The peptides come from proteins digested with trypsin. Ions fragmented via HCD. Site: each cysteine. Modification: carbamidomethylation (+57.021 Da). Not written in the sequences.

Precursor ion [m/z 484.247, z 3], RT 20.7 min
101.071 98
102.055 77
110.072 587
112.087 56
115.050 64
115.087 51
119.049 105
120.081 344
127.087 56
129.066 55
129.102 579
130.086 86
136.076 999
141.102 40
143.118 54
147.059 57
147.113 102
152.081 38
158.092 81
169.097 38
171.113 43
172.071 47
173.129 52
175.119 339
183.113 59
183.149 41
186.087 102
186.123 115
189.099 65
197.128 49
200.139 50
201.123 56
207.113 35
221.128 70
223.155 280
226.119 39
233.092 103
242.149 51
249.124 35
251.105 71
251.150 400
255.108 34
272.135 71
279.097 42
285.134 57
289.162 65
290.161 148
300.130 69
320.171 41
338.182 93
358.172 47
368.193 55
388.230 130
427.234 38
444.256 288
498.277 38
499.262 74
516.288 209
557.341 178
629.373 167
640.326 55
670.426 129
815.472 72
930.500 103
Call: YDGGKDSVLQVNR
Confidence: confident
Modified residues: none; Chemical formula: C61H99N19O22; Share of listed intensity explained: 34%; Bond coverage: 8 of 12; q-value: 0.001
Peak assignments:
mz,ion
101.071,immonium Q
112.087,immonium R-NH3
136.076,immonium Y
158.092,y1-NH3
175.119,y1
251.105,a2
272.135,y2-NH3
279.097,b2
289.162,y2
358.172,int. DGGK
388.230,y3
498.277,y4-H2O
499.262,y4-NH3
516.288,y4
629.373,y5
815.472,y7
930.500,y8